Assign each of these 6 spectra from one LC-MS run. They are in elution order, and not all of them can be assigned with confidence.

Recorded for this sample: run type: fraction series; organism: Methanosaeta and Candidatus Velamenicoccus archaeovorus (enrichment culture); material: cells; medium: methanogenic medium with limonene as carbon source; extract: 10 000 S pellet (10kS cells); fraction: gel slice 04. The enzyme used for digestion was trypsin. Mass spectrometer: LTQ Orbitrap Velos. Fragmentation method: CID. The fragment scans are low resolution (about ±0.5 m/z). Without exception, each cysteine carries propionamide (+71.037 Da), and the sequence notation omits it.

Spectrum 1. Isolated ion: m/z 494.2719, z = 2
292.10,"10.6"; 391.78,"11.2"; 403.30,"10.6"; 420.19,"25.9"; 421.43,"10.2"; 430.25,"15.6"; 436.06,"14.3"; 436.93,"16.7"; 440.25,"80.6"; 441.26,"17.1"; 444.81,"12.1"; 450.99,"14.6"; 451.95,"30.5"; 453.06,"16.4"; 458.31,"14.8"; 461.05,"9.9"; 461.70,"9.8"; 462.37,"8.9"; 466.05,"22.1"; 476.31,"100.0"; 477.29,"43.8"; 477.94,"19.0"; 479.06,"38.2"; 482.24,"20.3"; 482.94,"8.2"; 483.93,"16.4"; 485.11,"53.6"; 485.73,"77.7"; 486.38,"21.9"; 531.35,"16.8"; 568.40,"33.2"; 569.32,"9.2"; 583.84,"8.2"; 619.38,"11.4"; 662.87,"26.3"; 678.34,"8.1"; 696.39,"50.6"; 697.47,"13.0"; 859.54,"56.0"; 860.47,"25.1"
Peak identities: y4 at 440.25, y5 at 568.40, y6 at 696.39, y7 at 859.54, y7++ at 430.25, b2 at 292.10, b3 at 420.19, b3-NH3 at 403.30, b4-NH3 at 531.35, precursor-H2O++ at 485.73, y4 M+1 at 441.26, y5 M+1 at 569.32, y6 M+1 at 697.47, y7 M+1 at 860.47
Sequence: KYQQPPAR
Confidence: fair, 80%

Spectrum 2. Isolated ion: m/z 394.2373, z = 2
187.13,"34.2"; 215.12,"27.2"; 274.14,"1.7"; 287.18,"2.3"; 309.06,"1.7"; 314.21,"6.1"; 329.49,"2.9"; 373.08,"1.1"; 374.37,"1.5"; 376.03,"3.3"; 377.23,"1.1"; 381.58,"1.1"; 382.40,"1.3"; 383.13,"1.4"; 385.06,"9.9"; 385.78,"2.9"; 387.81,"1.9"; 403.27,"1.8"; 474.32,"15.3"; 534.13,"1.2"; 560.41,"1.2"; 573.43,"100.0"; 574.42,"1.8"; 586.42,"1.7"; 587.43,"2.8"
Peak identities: y4 at 474.32, y5 at 573.43, y5++ at 287.18, b2 at 215.12, b3 at 314.21, a2 at 187.13, precursor-H2O++ at 385.06, y5 M+1 at 574.42
Sequence: VDVVSIR
Confidence: tentative, 45%
Alternative assignments: TLVELGR [speculative, 5%]; LLSADIR [speculative, 5%]
The evidence is split between these peptides.

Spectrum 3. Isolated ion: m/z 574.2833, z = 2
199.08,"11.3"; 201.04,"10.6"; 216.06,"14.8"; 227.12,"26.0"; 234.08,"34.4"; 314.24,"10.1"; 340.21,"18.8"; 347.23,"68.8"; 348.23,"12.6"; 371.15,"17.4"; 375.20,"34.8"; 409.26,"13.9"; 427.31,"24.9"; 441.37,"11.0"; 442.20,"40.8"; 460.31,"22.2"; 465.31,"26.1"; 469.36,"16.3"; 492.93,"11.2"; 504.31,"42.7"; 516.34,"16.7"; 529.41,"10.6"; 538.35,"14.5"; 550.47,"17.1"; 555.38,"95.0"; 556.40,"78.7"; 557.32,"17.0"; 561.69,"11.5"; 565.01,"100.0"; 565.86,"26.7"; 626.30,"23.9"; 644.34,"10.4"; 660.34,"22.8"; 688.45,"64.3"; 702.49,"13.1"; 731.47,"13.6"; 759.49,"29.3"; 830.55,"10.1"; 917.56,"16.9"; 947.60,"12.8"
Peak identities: y3 at 375.20, y4 at 504.31, y6 at 688.45, y7 at 759.49, y8 at 830.55, y9 at 917.56, b5 at 460.31, b7 at 644.34, b4-H2O at 371.15, b5-H2O at 442.20, b6-H2O at 555.38, b7-H2O at 626.30, precursor-H2O++ at 565.01
Sequence: ETSAALAEAER
Confidence: firm, 98%
Matched intensity: 47%

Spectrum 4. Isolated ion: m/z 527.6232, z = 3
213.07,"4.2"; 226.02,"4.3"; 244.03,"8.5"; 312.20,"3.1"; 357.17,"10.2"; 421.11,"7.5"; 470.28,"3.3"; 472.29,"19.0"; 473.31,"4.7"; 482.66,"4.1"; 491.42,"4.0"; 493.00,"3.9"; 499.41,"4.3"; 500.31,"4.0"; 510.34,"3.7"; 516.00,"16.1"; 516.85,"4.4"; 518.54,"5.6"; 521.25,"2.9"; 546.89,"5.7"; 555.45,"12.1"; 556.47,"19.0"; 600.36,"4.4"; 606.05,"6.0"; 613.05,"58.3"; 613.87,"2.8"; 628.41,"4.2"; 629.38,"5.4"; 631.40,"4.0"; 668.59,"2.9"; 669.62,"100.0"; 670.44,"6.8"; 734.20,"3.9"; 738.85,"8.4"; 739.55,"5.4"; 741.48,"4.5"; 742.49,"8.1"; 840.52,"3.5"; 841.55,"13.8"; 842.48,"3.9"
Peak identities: y4 at 472.29, y10++ at 556.47, y11++ at 613.05, y12++ at 669.62, y13++ at 734.20, b2 at 244.03, b3 at 357.17, b4 at 470.28, b9++ at 491.42, b10++ at 555.45, b2-H2O at 226.02, y4 M+1 at 473.31
Sequence: NEILFHAGVQPLSR
Confidence: firm, 99%
Matched intensity: 62%

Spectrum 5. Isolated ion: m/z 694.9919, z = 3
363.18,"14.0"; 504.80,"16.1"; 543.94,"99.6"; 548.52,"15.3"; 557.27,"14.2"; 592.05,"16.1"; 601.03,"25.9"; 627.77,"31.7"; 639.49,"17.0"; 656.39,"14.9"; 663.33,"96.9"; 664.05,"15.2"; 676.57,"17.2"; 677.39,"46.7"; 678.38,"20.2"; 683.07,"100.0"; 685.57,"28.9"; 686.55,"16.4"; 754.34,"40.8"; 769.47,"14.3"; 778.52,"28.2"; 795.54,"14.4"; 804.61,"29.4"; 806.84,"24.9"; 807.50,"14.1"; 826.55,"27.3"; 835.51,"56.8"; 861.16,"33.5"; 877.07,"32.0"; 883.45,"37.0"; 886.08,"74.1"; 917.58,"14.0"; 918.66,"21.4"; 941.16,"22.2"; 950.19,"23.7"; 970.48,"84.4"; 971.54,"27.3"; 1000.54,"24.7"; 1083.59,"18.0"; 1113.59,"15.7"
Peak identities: y3 at 363.18, y5 at 639.49, y6 at 754.34, y7 at 883.45, y8 at 970.48, y9 at 1083.59, y14++ at 778.52, y15++ at 806.84, y16++ at 835.51, y17++ at 886.08, y18++ at 950.19, b9 at 769.47, b11 at 1000.54, b12 at 1113.59, b12++ at 557.27, b13++ at 601.03, b16++ at 804.61, b17++ at 861.16, b18++ at 918.66, y18-H2O++ at 941.16, b12-H2O++ at 548.52, b13-H2O++ at 592.05, b14-H2O++ at 656.39, b16-H2O++ at 795.54, b10 or y16-H2O++ at 826.55, y8 M+1 at 971.54
Sequence: ALQTGGPSGGCLSEDYLDTK
Confidence: firm, 99%
Matched intensity: 57%

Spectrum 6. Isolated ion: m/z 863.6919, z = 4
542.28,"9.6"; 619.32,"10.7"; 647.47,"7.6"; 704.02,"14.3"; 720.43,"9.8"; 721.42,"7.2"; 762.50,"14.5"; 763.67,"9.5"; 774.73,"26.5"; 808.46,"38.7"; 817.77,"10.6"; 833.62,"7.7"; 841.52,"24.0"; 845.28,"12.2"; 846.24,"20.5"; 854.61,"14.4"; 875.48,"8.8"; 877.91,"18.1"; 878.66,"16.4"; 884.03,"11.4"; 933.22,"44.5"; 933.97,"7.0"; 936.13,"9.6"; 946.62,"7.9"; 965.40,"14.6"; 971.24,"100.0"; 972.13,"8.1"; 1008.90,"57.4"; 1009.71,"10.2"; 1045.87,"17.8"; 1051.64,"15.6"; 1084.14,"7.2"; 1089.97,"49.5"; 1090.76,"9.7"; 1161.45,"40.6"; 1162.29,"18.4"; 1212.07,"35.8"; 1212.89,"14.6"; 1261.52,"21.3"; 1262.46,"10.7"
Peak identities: none made
Sequence: unassigned